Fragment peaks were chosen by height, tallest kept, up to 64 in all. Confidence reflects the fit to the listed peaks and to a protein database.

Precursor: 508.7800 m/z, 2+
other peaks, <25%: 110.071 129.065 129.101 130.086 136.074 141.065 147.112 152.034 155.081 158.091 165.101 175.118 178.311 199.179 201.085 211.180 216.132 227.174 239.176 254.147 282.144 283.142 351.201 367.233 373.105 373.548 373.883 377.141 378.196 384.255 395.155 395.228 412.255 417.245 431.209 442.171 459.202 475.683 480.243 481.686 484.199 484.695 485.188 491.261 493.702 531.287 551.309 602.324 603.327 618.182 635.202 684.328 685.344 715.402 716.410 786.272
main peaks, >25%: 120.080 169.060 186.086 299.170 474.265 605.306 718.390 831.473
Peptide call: GQLLMGGNVK
P(correct): 0.99
Modifications: none
Monoisotopic mass: 1015.5485 Da
Precursor error: -3.0 ppm
Intensity explained: 61%
Bonds covered: 6 of 9
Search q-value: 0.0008
Observed mass: 1015.545 Da
Interpreted peaks: 147.11: y1 | 417.25: y4 | 474.27: y5 | 605.31: y6 | 718.39: y7 | 831.47: y8 | 186.09: b2 | 299.17: b3 | 412.26: b4 | 129.10: y1-18 | 130.09: y1-17 | 169.06: b2-17 | 282.14: b3-17 | 395.23: b4-17 | 158.09: a2 | 199.18: int. LL-28 | 227.17: int. LL

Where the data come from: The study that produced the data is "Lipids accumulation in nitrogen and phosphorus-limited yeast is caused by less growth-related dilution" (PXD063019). Organisms in this study: Yarrowia lipolytica and Rhodotorula toruloides. Recorded for this sample: strain: IFO0880; material: cells; method: label-free data-dependent acquisition, Orbitrap Fusion Lumos. Proteins were cut into peptides with trypsin. Peptides were fragmented with HCD.